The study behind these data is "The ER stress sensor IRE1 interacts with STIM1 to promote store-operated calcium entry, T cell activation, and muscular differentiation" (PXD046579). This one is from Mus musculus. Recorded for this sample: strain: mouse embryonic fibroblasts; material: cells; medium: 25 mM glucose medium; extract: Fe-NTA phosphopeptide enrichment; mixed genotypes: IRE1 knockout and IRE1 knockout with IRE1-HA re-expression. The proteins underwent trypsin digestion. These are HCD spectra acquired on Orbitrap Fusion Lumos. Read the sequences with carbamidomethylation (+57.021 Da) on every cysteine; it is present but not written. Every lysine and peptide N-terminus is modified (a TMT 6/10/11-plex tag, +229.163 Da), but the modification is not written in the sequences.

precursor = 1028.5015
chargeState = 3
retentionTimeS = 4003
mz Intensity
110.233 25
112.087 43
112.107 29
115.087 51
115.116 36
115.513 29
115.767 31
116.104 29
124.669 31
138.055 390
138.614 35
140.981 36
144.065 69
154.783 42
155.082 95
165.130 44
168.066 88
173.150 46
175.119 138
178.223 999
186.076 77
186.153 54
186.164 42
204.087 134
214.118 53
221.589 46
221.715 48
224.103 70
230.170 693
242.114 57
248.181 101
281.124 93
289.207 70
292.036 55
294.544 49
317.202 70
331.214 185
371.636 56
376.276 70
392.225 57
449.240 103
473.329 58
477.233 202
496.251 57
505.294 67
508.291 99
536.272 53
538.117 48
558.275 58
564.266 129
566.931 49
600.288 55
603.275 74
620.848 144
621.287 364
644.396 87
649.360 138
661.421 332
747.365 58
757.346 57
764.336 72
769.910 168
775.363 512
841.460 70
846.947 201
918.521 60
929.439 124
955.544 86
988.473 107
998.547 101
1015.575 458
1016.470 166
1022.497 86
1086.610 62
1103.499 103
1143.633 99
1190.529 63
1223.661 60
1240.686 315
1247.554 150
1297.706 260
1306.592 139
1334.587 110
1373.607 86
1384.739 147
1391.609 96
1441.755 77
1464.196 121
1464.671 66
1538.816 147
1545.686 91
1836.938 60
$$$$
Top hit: SCSGPGPGSSSGSGPGPGSGPGAPAADKER (near certain)
Chemical formula: C120[13C]8H205N37[15N]2O47S
Theoretical neutral mass: 3082.4780 Da
Precursor mass error: +1.5 ppm
Intensity explained: 67%
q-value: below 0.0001
Protein: Ankyrin repeat- and BTB/POZ domain-containing protein 3 (Abtb3, Q6GQW0)
Residues: 260-289
Neutral mass: 3082.483 Da
Order not shown by the fragments: P5-G6, P7-G8, P15-G16, A25-D27, K28-E29
Explained peaks: y1 175.119 | y3 661.421 | y3^2 331.214 | y6 918.521 | y7 1015.575 | y7^2 508.291 | y8 1086.610 | y9 1143.633 | y10 1240.686 | y10^2 620.848 | y11 1297.706 | y11^2 649.360 | y12 1384.739 | y13 1441.755 | y14 1538.816 | y14^2 769.910 | y16^2 846.947 | y18 1836.938 | b1 317.202 | b2 477.233 | b3 564.266 | b4 621.287 | b6 775.363 | b8 929.439 | b9 1016.470 | b10 1103.499 | b11 1190.529 | b12 1247.554 | b13 1334.587 | b14 1391.609 | b16 1545.686 | y3-17 644.396 | y7-17 998.547 | y10-17 1223.661 | b4-18 603.275 | b6-18 757.346 | b14-18 1373.607 | a1 289.207 | a2 449.240 | a3 536.272 | a6 747.365 | a9 988.473 | a13 1306.592 | precursor-18^3 1022.497 | int(GP) 155.082 | int(SGP-18) 224.103 | int(SGP) 242.114 | int(PAADKE) 841.460 | Imm-R-17 112.087 | tag ion 230.170